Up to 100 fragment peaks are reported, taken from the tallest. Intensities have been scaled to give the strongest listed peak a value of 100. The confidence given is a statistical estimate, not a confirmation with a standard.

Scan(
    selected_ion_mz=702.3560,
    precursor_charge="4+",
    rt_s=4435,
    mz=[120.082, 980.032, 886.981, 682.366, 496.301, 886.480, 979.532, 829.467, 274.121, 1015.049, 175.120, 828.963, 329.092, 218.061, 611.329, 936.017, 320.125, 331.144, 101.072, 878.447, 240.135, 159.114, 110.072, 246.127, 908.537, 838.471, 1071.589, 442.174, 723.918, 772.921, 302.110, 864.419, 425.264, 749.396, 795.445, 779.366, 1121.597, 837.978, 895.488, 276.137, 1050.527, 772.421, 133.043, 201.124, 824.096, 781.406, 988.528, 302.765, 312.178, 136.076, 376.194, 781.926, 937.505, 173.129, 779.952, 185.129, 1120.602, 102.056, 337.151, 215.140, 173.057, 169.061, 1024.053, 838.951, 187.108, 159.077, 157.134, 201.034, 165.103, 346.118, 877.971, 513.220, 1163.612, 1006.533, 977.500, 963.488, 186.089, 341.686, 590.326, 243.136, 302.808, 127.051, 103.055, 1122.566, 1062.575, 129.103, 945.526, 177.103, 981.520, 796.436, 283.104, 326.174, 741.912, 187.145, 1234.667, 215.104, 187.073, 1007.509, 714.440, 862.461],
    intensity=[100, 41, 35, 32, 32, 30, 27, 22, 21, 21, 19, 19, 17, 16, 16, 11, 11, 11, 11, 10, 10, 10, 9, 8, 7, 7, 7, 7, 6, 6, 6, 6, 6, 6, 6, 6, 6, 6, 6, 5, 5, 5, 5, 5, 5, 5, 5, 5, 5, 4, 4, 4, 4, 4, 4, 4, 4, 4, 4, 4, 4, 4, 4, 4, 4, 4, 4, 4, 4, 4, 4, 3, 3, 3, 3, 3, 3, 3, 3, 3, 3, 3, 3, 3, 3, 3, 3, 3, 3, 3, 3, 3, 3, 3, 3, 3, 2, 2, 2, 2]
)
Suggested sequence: DGFQGC[+57.0215]LASVDLN[-17.0265]GRLPDLIADALHR, 75%
Fragment matches: 101.07 -> imm(Q); 110.07 -> imm(H); 120.08 -> imm(F); 133.04 -> imm(C(cam)); 157.13 -> int LA-CO; 159.08 -> int AS; 159.11 -> int SV-CO; 173.06 -> b2+; 175.12 -> y1+; 185.13 -> int LA; 186.09 -> int QG; 187.07 -> int AD; 187.11 -> int SV; 215.10 -> int VD; 218.06 -> int GC[+57.0215]; 246.13 -> int C[+57.0215]L-CO; 274.12 -> int C[+57.0215]L; 276.14 -> int FQ; 312.18 -> y2+; 320.13 -> b3+; 326.17 -> int LPD; 331.14 -> int GC[+57.0215]L; 341.69 -> y6++; 346.12 -> int QGC[+57.0215]; 425.26 -> y3+; 496.30 -> y4+; 611.33 -> y5+; 682.37 -> y6+; 723.92 -> y13++; 772.42 -> y14++; 772.92 -> y14++ iso1; 795.45 -> y7+; 828.96 -> y15++; 829.47 -> y15++ iso1; 877.97 -> y16-NH3++; 886.48 -> y16++; 886.98 -> y16++ iso1; 908.54 -> y8+; 936.02 -> y17++; 979.53 -> y18++; 980.03 -> y18++ iso1; 1006.53 -> y9-NH3+; 1015.05 -> y19++; 1062.58 -> y20-H2O++; 1071.59 -> y20++

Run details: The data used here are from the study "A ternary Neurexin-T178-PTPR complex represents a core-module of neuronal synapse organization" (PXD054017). The study covers Mus musculus and Rattus norvegicus. Digestion of the proteins employed trypsin. Method used for fragmentation: HCD.